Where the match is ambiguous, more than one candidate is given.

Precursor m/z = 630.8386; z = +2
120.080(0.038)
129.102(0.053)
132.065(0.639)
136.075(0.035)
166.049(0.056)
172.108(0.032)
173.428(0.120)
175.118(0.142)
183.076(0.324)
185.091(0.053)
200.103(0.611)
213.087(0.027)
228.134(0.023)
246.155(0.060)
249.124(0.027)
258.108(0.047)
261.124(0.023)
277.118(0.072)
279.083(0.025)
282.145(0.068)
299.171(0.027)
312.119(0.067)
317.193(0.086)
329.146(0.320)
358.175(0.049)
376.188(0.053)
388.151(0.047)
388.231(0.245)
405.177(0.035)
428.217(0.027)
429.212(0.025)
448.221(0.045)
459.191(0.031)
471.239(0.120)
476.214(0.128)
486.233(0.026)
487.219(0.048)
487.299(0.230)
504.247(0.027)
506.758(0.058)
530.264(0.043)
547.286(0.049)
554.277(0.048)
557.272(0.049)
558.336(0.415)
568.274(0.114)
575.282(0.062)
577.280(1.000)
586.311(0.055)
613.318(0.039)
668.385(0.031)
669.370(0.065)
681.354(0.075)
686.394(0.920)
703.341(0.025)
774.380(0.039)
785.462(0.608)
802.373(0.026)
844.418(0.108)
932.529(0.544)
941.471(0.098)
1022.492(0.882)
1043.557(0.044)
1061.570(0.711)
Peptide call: AQEFVQAVAAAR, very high, 99%
Modified residues: none
Molecular formula: C55H89N17O17
Matched intensity: 62%
Organism: Enterocloster hominis
Observed mass: 1259.663 Da
Residues the ladder does not order: A1-Q2
Identified fragments:
120.080(0.038) [imm(F)]
129.102(0.053) [none]
132.065(0.639) [none]
136.075(0.035) [none]
166.049(0.056) [none]
172.108(0.032) [a2]
173.428(0.120) [none]
175.118(0.142) [y1]
183.076(0.324) [b2-NH3]
185.091(0.053) [none]
200.103(0.611) [b2]
213.087(0.027) [none]
228.134(0.023) [internal VQ]
246.155(0.060) [y2]
249.124(0.027) [internal EF-CO]
258.108(0.047) [internal QE]
261.124(0.023) [none]
277.118(0.072) [internal EF]
279.083(0.025) [none]
282.145(0.068) [none]
299.171(0.027) [internal VQA]
312.119(0.067) [b3-NH3]
317.193(0.086) [y3]
329.146(0.320) [b3]
358.175(0.049) [internal EFV-H2O]
376.188(0.053) [internal EFV]
388.151(0.047) [none]
388.231(0.245) [y4]
405.177(0.035) [internal QEF]
428.217(0.027) [none]
429.212(0.025) [none]
448.221(0.045) [a4]
459.191(0.031) [b4-NH3]
471.239(0.120) [none]
476.214(0.128) [b4]
486.233(0.026) [none]
487.219(0.048) [none]
487.299(0.230) [y5]
504.247(0.027) [internal QEFV]
506.758(0.058) [none]
530.264(0.043) [none]
547.286(0.049) [a5]
554.277(0.048) [none]
557.272(0.049) [b5-H2O]
558.336(0.415) [y6]
568.274(0.114) [none]
575.282(0.062) [b5]
577.280(1.000) [none]
586.311(0.055) [y11-H2O^2]
613.318(0.039) [none]
668.385(0.031) [none]
669.370(0.065) [y7-NH3]
681.354(0.075) [none]
686.394(0.920) [y7]
703.341(0.025) [b6]
774.380(0.039) [b7]
785.462(0.608) [y8]
802.373(0.026) [none]
844.418(0.108) [none]
932.529(0.544) [y9]
941.471(0.098) [none]
1022.492(0.882) [none]
1043.557(0.044) [y10-H2O]
1061.570(0.711) [y10]

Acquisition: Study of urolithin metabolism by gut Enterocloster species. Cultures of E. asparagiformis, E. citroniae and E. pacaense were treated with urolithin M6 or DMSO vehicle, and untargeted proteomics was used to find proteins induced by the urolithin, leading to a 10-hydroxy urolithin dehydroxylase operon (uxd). The sample: material: cell lysate; treatment: vehicle (DMSO); time: 4 h. Protein cleavage by trypsin. Measured on Orbitrap Fusion.